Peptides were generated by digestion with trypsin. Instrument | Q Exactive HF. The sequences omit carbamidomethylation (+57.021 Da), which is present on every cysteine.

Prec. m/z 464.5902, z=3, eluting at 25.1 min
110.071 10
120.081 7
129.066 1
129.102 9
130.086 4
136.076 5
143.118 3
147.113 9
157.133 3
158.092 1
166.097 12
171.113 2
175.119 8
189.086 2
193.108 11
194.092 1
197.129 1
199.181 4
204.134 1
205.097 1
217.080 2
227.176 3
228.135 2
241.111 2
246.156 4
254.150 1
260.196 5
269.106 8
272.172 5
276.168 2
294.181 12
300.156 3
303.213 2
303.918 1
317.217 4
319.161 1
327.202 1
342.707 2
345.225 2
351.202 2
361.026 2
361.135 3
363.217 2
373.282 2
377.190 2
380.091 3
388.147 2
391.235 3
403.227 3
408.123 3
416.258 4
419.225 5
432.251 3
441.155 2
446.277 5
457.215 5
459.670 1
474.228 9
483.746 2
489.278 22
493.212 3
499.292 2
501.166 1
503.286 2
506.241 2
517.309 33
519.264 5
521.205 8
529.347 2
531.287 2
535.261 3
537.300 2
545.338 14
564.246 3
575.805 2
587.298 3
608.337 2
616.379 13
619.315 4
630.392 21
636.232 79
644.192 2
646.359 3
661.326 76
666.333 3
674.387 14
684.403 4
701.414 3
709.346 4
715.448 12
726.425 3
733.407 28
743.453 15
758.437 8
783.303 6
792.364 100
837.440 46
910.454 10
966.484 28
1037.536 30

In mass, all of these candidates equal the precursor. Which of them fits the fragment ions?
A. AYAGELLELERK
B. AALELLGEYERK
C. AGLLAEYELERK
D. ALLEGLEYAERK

AGLLAEYELERK, option C. Matched b and y ions: 5 for A, 3 for B, 13 for C and 4 for D.

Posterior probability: 99%
Matched peaks: b2 at 129.066, y1-H2O at 129.102, y1-NH3 at 130.086, imm. Y at 136.076, y1 at 147.113, y2 at 303.213, y6(2+) at 419.225, y3 at 432.251, y7(2+) at 483.746, y8(2+) at 519.264, b6-H2O at 537.300, y4 at 545.338, y9(2+) at 575.805, y5 at 674.387, y6 at 837.440, y7 at 966.484, y8 at 1037.536
Likely interfering peptide: ADLLATVAR, charge 2, m/z 465.27; its peaks: y1 at 175.119, y2 at 246.156, b3 at 300.156, y3 at 345.225, y5 at 517.309, y6 at 630.392